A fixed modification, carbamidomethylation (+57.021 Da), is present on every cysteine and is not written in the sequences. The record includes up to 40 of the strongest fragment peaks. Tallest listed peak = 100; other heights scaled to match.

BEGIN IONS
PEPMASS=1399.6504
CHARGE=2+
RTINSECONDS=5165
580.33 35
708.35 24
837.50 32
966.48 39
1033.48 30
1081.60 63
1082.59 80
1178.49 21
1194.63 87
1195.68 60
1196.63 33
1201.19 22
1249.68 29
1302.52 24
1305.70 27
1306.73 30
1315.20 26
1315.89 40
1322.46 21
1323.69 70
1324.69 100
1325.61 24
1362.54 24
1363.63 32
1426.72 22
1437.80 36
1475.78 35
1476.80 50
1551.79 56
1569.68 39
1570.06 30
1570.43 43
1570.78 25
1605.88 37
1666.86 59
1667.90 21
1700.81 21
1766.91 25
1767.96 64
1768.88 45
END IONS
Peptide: AVLDELEDFTDNLELDEEGAGGFTAK
Confidence in the match: 90%
Modified residues: none
Formula: C121H184N28O48
Theoretical neutral mass: 2797.2818 Da
Error: +1.6 ppm
Share of listed intensity explained: 34%
Backbone bonds with an ion: 9 of 25
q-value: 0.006
Organism: Homo sapiens
Precursor neutral mass: 2797.286 Da
Peptide ends: one end was not made by the enzyme
Order taken from the database: A1-F9, T10-N12, G19-A20, G21-K26
Labelled peaks:
ion	m/z
y12+	1194.63
y13+	1323.69
y11+	1081.60
y12+ iso1	1195.68
y10+	966.48
y6+	580.33
b13+	1475.78
y9+	837.50
y13-H2O+ or y24-H2O++	1305.70
y17+	1766.91
y8+	708.35
b12+	1362.54
b15-NH3+	1700.81

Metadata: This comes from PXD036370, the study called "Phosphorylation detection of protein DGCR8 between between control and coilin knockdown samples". Source species: Homo sapiens. Cleavage enzyme: trypsin. MS instrument: Orbitrap Fusion | fragmentation: CID. Fragment masses are of low resolution, good to about 0.5 m/z.